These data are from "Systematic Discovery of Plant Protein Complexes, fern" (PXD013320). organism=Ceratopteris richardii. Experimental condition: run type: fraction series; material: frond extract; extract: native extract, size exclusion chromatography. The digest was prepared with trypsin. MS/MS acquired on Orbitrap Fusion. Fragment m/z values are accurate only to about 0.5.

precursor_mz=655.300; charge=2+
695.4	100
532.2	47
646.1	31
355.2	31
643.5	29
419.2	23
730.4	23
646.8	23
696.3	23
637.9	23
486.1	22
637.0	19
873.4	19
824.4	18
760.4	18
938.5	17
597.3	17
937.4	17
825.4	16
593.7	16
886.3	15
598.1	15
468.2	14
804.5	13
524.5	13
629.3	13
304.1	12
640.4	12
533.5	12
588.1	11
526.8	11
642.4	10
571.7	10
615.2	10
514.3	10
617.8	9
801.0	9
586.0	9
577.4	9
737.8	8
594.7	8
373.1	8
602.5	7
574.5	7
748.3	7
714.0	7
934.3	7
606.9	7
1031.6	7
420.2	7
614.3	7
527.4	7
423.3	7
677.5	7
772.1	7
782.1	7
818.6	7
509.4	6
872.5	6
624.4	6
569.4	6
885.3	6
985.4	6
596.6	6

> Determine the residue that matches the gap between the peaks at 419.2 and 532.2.
Gap: 113.0 | Match: leucine or isoleucine (L/I) | Residue mass: 113.1

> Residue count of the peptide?
Length: 10 residues.

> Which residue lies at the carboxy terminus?
R = arginine.

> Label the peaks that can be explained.
304.1 (y2) | 355.2 (b3-H2O) | 373.1 (b3) | 419.2 (y3) | 420.2 (y3 iso1) | 468.2 (b4-H2O) | 486.1 (b4) | 532.2 (y4) | 533.5 (y8++) | 597.3 (b5-H2O) | 615.2 (b5) | 646.1 (p-H2O++) | 695.4 (y5) | 696.3 (y5 iso1) | 760.4 (b6-H2O) | 824.4 (y6) | 873.4 (b7-H2O) | 937.4 (y7)

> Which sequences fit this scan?
EDQLEYLDER
Assignment confidence: firm

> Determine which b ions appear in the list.
b3, b4 and b5.